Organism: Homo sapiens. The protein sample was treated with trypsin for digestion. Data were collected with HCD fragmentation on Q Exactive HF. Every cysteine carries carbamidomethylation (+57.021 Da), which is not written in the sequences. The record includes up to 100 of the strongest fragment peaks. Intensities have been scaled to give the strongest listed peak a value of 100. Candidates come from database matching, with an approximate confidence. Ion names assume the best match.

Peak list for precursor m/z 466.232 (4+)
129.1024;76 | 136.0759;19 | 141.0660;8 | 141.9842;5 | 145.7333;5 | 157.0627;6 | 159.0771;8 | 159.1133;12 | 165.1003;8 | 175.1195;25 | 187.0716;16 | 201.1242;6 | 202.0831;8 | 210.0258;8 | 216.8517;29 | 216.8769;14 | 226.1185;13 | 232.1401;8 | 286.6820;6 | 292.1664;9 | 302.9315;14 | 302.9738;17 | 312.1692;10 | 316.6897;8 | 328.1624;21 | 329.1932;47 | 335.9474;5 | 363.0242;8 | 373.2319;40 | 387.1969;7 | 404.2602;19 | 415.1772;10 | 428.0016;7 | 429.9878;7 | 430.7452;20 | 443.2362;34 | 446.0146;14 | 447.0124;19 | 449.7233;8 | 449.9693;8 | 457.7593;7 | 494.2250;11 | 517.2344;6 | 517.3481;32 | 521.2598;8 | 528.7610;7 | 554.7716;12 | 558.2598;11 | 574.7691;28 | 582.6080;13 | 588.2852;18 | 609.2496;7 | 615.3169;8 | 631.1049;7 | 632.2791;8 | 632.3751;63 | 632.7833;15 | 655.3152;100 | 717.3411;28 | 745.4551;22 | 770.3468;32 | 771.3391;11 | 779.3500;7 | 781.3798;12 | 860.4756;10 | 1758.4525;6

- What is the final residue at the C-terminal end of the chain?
  Residue: arginine (R).

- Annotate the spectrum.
  y1+ +R 175.1195, y2+ +G 232.1401, y3+ +P 329.1932, y3++ 165.1003, y4+ +N 443.2362, y5+ +D 558.2598, y6+ +P 655.3152, y6++ 328.1624, y7+ +D 770.3468, y8++ +K 449.7233, y10++ +SY 574.7691, y11++ +N(deam) 632.2791, y13++ +GL 717.3411, y14++ +K 781.3798, y14+++ 521.2598, y16+++ +SN 588.2852, y3-NH3+ 312.1692, a2+ 159.1133, internal-SNKG 387.1969, internal-N(deam)SYK 494.2250, imm(Y) 136.0759

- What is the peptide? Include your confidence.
  VSNKGLN(deam)SYKDPDNPGR - confident

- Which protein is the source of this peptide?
  Histone acetyltransferase KAT6A (KAT6A, Q92794), residues 63 to 79.

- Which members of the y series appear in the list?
  y1, y2, y3, y4, y5, y6, y7, y8, y10, y11, y13, y14 and y16.

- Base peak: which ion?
  The peak at m/z 655.3152 comes from y6+, that is, the last 6 residues (PDNPGR), charge 1+.